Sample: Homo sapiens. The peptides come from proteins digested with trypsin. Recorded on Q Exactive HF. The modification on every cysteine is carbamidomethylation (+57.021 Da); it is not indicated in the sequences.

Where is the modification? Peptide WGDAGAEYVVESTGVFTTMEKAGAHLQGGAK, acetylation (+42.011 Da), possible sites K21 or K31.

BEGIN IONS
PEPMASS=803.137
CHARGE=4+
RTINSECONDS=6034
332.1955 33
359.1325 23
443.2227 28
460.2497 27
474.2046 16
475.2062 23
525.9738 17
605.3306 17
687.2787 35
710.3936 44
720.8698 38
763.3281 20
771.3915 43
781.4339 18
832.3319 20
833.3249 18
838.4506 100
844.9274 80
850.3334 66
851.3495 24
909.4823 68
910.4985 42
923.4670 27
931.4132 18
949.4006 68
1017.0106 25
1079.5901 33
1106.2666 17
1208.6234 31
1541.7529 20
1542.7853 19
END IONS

The assignment to K21 agrees with y7 at 710.3936, y9 at 838.4506 and y10 at 909.4823, while the assignment to K31 does not. WGDAGAEYVVESTGVFTTMEK(ac)AGAHLQGGAK, modified at K21.

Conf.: 0.99
Ion assignments: 332.20 [y4], 460.25 [y5 +Q], 710.39 [y7 +HL], 781.43 [y8 +A], 838.45 [y9 +G], 909.48 [y10 +A], 1079.59 [y11 +K(ac)], 1208.62 [y12 +E], 720.87 [y14(2+) +TM], 1541.75 [y15 +T], 771.39 [y15(2+)], 844.93 [y16(2+) +F], 1017.01 [y20(2+)], 359.13 [b3 +WGD], 687.28 [b7], 850.33 [b8 +Y], 949.40 [b9 +V], 443.22 [y5-17], 832.33 [b8-18]